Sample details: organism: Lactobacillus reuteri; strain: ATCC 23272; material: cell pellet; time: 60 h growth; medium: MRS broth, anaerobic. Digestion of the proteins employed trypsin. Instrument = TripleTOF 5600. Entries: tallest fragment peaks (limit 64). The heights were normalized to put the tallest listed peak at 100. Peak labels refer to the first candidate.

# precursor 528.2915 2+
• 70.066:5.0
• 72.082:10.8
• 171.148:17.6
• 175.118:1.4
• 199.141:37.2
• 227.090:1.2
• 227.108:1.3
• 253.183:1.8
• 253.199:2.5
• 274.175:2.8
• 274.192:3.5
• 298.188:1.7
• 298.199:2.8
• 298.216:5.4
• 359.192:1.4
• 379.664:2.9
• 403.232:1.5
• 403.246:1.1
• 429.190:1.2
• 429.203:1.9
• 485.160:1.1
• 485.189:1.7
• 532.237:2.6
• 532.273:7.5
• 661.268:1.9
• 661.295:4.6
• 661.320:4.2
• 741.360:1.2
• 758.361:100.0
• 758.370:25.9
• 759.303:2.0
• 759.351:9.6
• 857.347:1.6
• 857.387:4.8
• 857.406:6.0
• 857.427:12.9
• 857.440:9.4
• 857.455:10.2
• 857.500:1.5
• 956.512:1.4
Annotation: imm P (70.066); imm V (72.082); a2 (171.148); y1 (175.118); b2 (199.141); internal PE (227.108); y2 (274.192); b3 (298.216); y3 (403.232); internal PEEE (485.189); y4 (532.273); y5 (661.320); y6-17 (741.360); y6 (758.370); y7 (857.440); y8 (956.512)
Call: VVVPEEEVR - near certain
Molecular formula: C46H78N12O16
Calculated monoisotopic mass: 1054.5659 Da
Precursor mass error: +2.4 ppm
Precursor neutral mass: 1054.568 Da
Order not shown by the fragments: none